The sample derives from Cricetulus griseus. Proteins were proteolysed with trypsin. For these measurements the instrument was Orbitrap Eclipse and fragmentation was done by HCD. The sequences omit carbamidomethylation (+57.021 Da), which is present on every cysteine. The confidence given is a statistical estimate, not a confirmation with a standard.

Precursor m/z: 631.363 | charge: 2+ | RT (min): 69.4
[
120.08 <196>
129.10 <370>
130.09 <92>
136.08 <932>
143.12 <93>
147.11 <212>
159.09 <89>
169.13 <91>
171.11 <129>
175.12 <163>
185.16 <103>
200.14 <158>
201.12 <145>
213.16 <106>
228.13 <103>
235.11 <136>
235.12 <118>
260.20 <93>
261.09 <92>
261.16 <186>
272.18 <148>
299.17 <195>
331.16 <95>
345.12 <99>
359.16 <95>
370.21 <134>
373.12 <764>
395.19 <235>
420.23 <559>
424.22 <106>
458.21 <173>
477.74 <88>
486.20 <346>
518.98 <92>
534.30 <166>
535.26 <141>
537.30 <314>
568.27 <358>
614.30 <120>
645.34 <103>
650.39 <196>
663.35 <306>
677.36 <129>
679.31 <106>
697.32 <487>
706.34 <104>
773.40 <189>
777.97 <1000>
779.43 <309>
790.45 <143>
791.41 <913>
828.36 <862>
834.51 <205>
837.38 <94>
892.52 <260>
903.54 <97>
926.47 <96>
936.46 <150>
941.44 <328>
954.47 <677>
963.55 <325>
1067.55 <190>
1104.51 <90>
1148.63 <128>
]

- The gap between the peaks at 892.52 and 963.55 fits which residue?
  Gap 71.03: alanine (A), residue mass 71.04.

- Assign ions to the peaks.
  129.10 y(1)-H2O; 130.09 y(1)-NH3; 136.08 imm. Y; 143.12 a(2); 147.11 y(1); 171.11 b(2); 260.20 y(2); 299.17 b(3); 370.21 b(4); 537.30 y(5); 650.39 y(6); 779.43 y(7); 892.52 y(8); 963.55 y(9); 1148.63 y(11)

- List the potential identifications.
  LGQALELGYGLK
P(correct): 99%
Probable second peptide in the scan: HPVSLEQYLMEGSYNK [z=3] - 235.12 b(2); 261.16 y(2); 424.22 y(3); 534.30 b(5); 568.27 y(5); 663.35 b(6); 697.32 y(6); 791.41 b(7); 828.36 y(7); 941.44 y(8); 954.47 b(8); 1067.55 b(9); 1104.51 y(9)